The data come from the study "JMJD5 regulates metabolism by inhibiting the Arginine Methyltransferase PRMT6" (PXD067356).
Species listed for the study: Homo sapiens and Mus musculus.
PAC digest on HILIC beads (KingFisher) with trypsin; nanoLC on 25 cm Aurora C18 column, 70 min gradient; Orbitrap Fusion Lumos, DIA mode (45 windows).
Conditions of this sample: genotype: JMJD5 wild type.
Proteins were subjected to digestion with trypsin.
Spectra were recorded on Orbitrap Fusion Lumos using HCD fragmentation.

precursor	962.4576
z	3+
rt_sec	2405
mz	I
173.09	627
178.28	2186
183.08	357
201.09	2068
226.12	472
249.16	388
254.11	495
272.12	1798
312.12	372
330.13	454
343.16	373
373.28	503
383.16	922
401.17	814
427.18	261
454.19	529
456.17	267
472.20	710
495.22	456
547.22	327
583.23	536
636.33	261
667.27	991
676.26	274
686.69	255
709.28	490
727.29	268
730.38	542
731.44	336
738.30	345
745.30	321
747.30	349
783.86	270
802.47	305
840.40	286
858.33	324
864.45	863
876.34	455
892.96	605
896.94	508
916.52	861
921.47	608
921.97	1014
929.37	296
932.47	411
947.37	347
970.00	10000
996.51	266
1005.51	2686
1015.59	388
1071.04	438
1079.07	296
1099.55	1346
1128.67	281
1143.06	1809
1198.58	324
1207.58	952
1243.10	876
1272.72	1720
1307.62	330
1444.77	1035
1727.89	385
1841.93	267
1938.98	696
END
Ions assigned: [(373.28, "y3"), (731.44, "y6"), (802.47, "y7"), (916.52, "y8"), (1015.59, "y9"), (1128.67, "y10"), (1272.72, "y12"), (1444.77, "y14"), (1727.89, "y17"), (864.45, "y17^2"), (892.96, "y18^2"), (1841.93, "y19"), (921.47, "y19^2"), (1938.98, "y20"), (970.00, "y20^2"), (1005.51, "y21^2"), (1071.04, "y22^2"), (1099.55, "y23^2"), (1143.06, "y24^2"), (1207.58, "y25^2"), (1243.10, "y26^2"), (1307.62, "y27^2"), (201.09, "b2"), (272.12, "b3"), (401.17, "b4"), (472.20, "b5"), (745.30, "b8"), (876.34, "b9"), (947.37, "b10"), (996.51, "y21-H2O^2"), (1198.58, "y25-H2O^2"), (183.08, "b2-H2O"), (254.11, "b3-H2O"), (383.16, "b4-H2O"), (454.19, "b5-H2O"), (583.23, "b6-H2O"), (727.29, "b8-H2O"), (858.33, "b9-H2O"), (929.37, "b10-H2O"), (173.09, "a2"), (226.12, "internal APG"), (312.12, "internal EAE-H2O"), (330.13, "internal EAE"), (343.16, "internal AAEA"), (456.17, "internal PGEGD"), (495.22, "internal PGGPGE"), (921.97, "y19^2 isotope")]
ID: EAAEAESGMAPGGPGEGDGSLVNASRDLLK (confidence 99%)
Modified residues: none; Calculated mass: 2884.3509 Da; Precursor error: +0.0 ppm; Share of listed intensity explained: 83%; Backbone bonds with an ion: 20 of 29; Species: Homo sapiens